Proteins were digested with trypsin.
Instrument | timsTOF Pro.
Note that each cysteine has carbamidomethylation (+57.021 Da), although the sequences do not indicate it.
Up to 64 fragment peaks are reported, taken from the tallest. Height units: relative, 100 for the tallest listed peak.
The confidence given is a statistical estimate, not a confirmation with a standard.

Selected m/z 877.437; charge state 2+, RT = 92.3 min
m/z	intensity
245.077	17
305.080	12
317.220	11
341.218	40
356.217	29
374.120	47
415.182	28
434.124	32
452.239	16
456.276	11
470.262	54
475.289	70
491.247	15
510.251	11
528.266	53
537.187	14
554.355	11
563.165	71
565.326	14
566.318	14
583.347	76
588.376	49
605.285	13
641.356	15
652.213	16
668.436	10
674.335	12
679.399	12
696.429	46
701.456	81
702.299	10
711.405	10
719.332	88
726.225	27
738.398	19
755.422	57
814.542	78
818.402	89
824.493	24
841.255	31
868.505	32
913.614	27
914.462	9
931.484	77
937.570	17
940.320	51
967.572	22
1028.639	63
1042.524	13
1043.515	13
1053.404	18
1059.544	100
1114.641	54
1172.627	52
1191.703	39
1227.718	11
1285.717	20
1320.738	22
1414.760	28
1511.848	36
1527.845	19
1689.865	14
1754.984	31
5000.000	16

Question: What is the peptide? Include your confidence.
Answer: [Acetyl]-M[Oxidation]DEEYDVILLGTGLK
Probability: 0.99
Alternative assignments: -

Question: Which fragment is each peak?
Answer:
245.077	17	?
305.080	12	b2
317.220	11	y3
341.218	40	?
356.217	29	?
374.120	47	internal DEE
415.182	28	?
434.124	32	b3
452.239	16	?
456.276	11	?
470.262	54	?
475.289	70	y5
491.247	15	internal YDVI
510.251	11	?
528.266	53	?
537.187	14	internal DEEY
554.355	11	?
563.165	71	b4
565.326	14	?
566.318	14	?
583.347	76	?
588.376	49	y6
605.285	13	?
641.356	15	?
652.213	16	?
668.436	10	?
674.335	12	?
679.399	12	?
696.429	46	?
701.456	81	y7
702.299	10	?
711.405	10	?
719.332	88	?
726.225	27	b5
738.398	19	?
755.422	57	?
814.542	78	y8
818.402	89	?
824.493	24	?
841.255	31	b6
868.505	32	?
913.614	27	y9
914.462	9	?
931.484	77	?
937.570	17	?
940.320	51	b7
967.572	22	?
1028.639	63	y10
1042.524	13	?
1043.515	13	?
1053.404	18	b8
1059.544	100	?
1114.641	54	?
1172.627	52	?
1191.703	39	y11
1227.718	11	?
1285.717	20	?
1320.738	22	y12
1414.760	28	?
1511.848	36	?
1527.845	19	?
1689.865	14	?
1754.984	31	?
5000.000	16	?
Apparently also in the isolation window: DADILIFVIPHQFVK (2+), giving b4 at 415.182, b5 at 528.266, b6 at 641.356, y6 at 755.422, y7 at 868.505, y8 at 967.572, y9 at 1114.641